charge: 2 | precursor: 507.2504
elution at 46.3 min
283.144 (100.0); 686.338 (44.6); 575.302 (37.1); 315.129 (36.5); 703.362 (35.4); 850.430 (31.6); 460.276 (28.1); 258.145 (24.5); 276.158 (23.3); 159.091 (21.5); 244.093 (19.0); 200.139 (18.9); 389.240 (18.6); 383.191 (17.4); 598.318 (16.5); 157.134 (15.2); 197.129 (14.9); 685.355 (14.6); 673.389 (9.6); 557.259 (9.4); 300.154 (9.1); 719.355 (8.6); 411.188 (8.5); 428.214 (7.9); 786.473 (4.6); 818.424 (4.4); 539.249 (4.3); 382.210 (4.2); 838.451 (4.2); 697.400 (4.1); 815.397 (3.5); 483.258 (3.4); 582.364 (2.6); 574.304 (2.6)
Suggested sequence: YFQDAIEK [0.99]
Formula: C47H68N10O15 | Calculated monoisotopic mass: 1012.4866 Da | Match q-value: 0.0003 | From protein: Type-4 ice-structuring protein LS-12 (AFP4, B9EPP5) | Location: 37-44 | Precursor neutral mass: 1012.486 Da | Order taken from the database: E7-K8
Interpreted peaks: y2 (276.158), y3 (389.240), y4 (460.276), y5 (575.302), y6 (703.362), y7 (850.430), y2-H2O (258.145), y6-H2O (685.355), y6-NH3 (686.338), a2 (283.144), internal QD (244.093), internal DAI (300.154), internal QDA (315.129), internal QDAI (428.214)

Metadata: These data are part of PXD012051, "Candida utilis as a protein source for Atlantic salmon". The specimen is from Salmo salar. Conditions of this sample: material: blood plasma. Enzyme used for proteolysis: trypsin. These spectra were measured on Q Exactive.